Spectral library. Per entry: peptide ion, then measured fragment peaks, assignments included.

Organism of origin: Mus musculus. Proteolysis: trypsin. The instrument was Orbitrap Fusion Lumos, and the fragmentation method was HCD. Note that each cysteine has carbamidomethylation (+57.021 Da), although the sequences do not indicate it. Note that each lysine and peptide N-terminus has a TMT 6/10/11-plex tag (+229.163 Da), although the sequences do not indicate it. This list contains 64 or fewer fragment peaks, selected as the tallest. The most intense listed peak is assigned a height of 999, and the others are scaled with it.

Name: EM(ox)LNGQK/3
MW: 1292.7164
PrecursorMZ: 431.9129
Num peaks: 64
120.081 27
137.035 31
143.110 18
154.061 20
157.126 25
169.061 18
172.072 48 internal NG
178.199 64
178.206 44
186.153 19
188.159 23
198.626 73
221.629 196
230.170 496 tag ion
243.665 31
244.157 68 y2-NH3++
244.622 25
247.197 24
248.181 28
253.628 96
255.168 73
264.155 39
264.173 253
265.093 25
273.213 24
312.172 54
312.681 52
313.244 22
331.218 164 a1
331.254 41
335.192 30
359.213 983 b1
359.249 26 y1-NH3
363.703 85
376.276 999 y1
386.260 43
414.255 166
415.227 29
442.250 368 b2-CH4SO
459.277 28
486.324 25 y2-H2O
487.308 223 y2-NH3
488.238 25 b2-H2O
504.335 115 y2
506.248 836 b2
527.339 76
544.330 65 y3-NH3
555.334 63 b3-CH4SO
561.356 280 y3
571.340 29
572.360 97
591.337 112 a3
619.332 112 b3
640.361 27
641.345 222
658.372 55 y4-NH3
669.377 57 b4-CH4SO
675.398 43 y4
686.366 33
708.388 31
726.398 68 b5-CH4SO
733.375 23 b4
764.414 19
790.397 23 b5
Probability: 0.99

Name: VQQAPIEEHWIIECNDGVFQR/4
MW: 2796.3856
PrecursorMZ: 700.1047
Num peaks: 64
120.081 242 imm. F
133.043 124 imm. C(cam)
159.092 179 imm. W
175.119 308 y1
178.199 221
178.206 173
183.149 112
229.152 86
230.170 213 tag ion
276.134 114 internal FQ
286.151 102 y2-NH3
303.177 146 y2
324.146 85 internal HW
329.239 335 b1
340.187 104 internal PIE
346.265 102
376.276 204
396.151 101 internal EEH
433.220 140 y3-NH3
450.246 850 y3
457.297 616 b2
469.229 142 internal PIEE
474.324 302
529.319 91
549.315 149 y4
557.361 154 a3
563.359 88
585.356 727 b3
606.289 194 internal PIEEH
606.336 999 y5
617.344 330
625.331 152
628.398 122 a4
631.341 868 b9++
642.402 111
656.393 713 b4
680.335 88
710.382 151
710.884 174
721.363 301 y6
724.381 460 b10++
753.390 182
764.373 84
767.425 87
779.405 90
780.923 261 b11++
781.424 324 b11++ M+1
792.367 187 internal PIEEHW
835.406 239 y7
837.465 95 b12++
837.966 119 b12++ M+1
866.529 129 b6
868.416 125
877.460 93
878.465 117
905.451 122
978.411 94 y8-NH3
995.436 147 y8
995.573 214 b7
1124.476 108 y9
1124.614 794 b8
1237.564 113 y10
1261.674 158 b9
1350.646 94 y11
Probability: 0.99